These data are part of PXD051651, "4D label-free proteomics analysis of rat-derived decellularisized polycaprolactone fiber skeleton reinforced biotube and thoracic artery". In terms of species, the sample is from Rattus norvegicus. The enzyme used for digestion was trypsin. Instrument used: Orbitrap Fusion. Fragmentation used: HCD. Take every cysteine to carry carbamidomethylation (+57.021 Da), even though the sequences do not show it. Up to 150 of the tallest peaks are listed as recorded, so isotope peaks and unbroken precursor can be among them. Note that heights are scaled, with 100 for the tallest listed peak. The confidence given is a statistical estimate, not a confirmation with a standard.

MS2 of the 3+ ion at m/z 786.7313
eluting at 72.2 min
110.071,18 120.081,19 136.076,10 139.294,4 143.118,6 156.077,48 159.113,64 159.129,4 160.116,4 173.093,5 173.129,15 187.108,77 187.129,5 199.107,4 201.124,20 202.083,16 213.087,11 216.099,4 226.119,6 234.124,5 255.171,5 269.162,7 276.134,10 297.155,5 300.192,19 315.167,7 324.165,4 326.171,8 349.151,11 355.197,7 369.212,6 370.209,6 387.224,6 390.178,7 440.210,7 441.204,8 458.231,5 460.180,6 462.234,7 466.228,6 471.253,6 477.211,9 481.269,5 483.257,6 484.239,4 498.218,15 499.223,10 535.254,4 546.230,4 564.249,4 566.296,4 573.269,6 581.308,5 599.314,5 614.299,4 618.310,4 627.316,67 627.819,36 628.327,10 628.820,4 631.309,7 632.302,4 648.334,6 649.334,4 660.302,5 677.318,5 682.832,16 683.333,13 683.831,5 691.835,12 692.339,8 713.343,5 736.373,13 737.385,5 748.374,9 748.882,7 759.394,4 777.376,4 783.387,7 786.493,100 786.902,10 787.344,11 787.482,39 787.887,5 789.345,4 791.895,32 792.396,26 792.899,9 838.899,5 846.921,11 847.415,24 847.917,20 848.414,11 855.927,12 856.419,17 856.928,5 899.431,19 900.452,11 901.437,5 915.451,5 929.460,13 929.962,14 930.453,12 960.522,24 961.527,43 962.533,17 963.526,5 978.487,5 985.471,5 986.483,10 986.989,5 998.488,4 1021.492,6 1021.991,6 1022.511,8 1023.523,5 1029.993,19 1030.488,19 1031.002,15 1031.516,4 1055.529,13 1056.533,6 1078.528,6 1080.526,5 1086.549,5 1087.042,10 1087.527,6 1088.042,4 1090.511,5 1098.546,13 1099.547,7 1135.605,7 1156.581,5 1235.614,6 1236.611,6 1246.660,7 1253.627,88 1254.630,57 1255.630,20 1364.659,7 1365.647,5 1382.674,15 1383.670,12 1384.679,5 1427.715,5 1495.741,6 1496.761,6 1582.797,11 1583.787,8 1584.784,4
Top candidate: SVISNFQSLEPTGVYHQTTLH [99%]
Mods: none
Calculated mass: 2357.1652 Da
Mass error: +2.9 ppm
Share of listed intensity explained: 65%
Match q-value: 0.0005
Protein: Sialic acid binding Ig like lectin 1 (Siglec1, A0ABK0M248)
Residues whose order the peaks leave open: S1-V2, G13-V14
Interpreted peaks: y1 156.08, y2 269.16, y3 370.21, y4 471.25, y5 599.31, y6 736.37, y7 899.43, y9 1055.53, y10 1156.58, y11 1253.63, y11++ 627.32, y12 1382.67, y12++ 691.84, y13 1495.74, y13++ 748.37, y14 1582.80, y14++ 791.90, y15++ 855.93, y16++ 929.46, y17++ 986.48, y18++ 1029.99, y19++ 1086.55, b2 187.11, b3 300.19, b4 387.22, b6 648.33, y5-H2O 581.31, y11-H2O 1235.61, y11-H2O++ 618.31, y12-H2O 1364.66, y12-H2O++ 682.83, y14-NH3++ 783.39, y15-H2O++ 846.92, y15-NH3++ 847.42, y18-NH3++ 1021.49, b4-H2O 369.21, b5-H2O 483.26, b5-NH3 484.24, b6-NH3 631.31, b10-H2O 1087.53, a2 159.11, IS-CO internal 173.13, PT internal 199.11, IS internal 201.12, SN internal 202.08, QS internal 216.10, FQ internal 276.13, ISN-H2O internal 297.16, ISN internal 315.17, SNF internal 349.15, PTGV internal 355.20, NFQ internal 390.18, ISNF internal 462.23, SNFQ internal 477.21, imm. H 110.07, imm. F 120.08, imm. Y 136.08, a2 13C 160.12, y11++ 13C 627.82, b6 13C 649.33, y12-H2O++ 13C 683.33, y12-H2O++ 13C2 683.83, y12++ 13C 692.34, y13++ 13C 748.88, y14++ 13C 792.40, y14++ 13C2 792.90, y15-NH3++ 13C 847.92, y15-NH3++ 13C2 848.41, y16++ 13C 929.96, y17++ 13C 986.99, y18-NH3++ 13C 1021.99, y18++ 13C 1030.49, y9 13C 1056.53, y19++ 13C 1087.04, y11-H2O 13C 1236.61, y11 13C 1254.63, y11 13C2 1255.63, y12 13C 1383.67, y12 13C2 1384.68, y14 13C 1583.79, y14 13C2 1584.78